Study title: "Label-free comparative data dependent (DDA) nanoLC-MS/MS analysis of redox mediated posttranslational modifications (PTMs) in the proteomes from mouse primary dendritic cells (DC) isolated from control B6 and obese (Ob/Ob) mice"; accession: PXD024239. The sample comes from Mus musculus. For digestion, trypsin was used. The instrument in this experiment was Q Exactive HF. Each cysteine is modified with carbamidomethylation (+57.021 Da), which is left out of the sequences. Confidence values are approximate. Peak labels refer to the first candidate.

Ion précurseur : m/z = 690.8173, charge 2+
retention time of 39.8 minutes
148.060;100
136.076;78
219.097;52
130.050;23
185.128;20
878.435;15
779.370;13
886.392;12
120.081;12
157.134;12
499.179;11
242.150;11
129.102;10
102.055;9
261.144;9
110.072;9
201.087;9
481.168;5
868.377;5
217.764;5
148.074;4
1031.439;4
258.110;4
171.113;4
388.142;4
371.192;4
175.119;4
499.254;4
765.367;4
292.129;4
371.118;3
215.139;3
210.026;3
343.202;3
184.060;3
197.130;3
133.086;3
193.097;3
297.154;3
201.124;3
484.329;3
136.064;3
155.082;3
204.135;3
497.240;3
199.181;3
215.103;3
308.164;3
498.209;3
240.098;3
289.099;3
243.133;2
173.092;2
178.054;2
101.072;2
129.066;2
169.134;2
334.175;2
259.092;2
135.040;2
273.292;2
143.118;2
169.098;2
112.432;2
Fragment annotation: y(1) +E = 148.060 | y(2) +A = 219.097 | b(2) +AG = 129.066 | b(3) +L = 242.150 | b(4) +E = 371.192 | b(5) +Q = 499.254 | b(10) = 886.392 | y(1)-H2O = 130.050 | y(2)-H2O = 201.087 | b(10)-H2O = 868.377 | b(11)-H2O = 1031.439 | a(2) = 101.072 | GL-CO internal = 143.118 | LA-CO internal = 157.134 | GL internal = 171.113 | LA internal = 185.128 | LE-CO internal = 215.139 | EQ-H2O internal = 240.098 | LE internal = 243.133 | EQ internal = 258.110 | AGY internal = 292.129 | GYL internal = 334.175 | Imm-E = 102.055 | Imm-Y = 136.076
Peptide: AGLEQGSDAGYLAE (secure)
PTMs: none
Elemental formula: C58H89N15O24
Monoisotopic mass: 1379.6205 Da
Mass error: -0.3 ppm
Matched intensity: 68%
Cleavages seen: 7 of 13
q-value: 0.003
Precursor neutral mass: 1379.620 Da
Stretches of unproven order: A1-G2, G6-G10, Y11-L12